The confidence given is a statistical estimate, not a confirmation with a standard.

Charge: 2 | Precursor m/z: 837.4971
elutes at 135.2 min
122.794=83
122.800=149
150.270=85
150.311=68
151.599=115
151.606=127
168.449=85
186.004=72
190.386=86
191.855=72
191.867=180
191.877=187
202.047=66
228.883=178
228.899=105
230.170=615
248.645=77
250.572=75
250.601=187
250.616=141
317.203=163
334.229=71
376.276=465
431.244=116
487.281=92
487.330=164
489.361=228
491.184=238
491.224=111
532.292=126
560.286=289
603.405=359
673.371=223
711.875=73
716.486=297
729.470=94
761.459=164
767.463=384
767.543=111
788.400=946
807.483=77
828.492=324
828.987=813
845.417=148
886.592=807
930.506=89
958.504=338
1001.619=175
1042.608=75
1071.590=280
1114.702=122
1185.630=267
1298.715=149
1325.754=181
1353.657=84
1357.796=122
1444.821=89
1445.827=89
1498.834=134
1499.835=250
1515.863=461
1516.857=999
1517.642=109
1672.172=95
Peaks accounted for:
ion	m/z
y1	376.28
y2	489.36
y3	603.41
y4	716.49
y6	886.59
y7	1001.62
y8	1114.70
y10	1357.80
b1	317.20
b2	431.24
b3	560.29
b4	673.37
b5	788.40
b6	845.42
b7	958.50
b8	1071.59
b9	1185.63
b10	1298.72
a3	532.29
a7	930.51
precursor-H2O²⁺	828.49
precursor-NH3²⁺	828.99
cleaved tag	230.17
ID: [+229.1629]-SNELN[+0.9840]GLLNLK[+229.1629]
Confidence: almost certain
Mass error: +1.9 ppm; Backbone bonds with an ion: 10 of 10

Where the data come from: The biological source of the sample is Lacticaseibacillus rhamnosus. Sample details: strain: BS-Pro-8 (KCTC 15876BP); material: bacterial vesicles (extracellular vesicles and cell-derived vesicles, pooled); method: TMT 6-plex, nano-LC C18, Orbitrap Exploris 480; tmt channels: extracellular vesicles and cell-derived vesicles. Enzyme used for proteolysis: trypsin. The fragments were produced by HCD.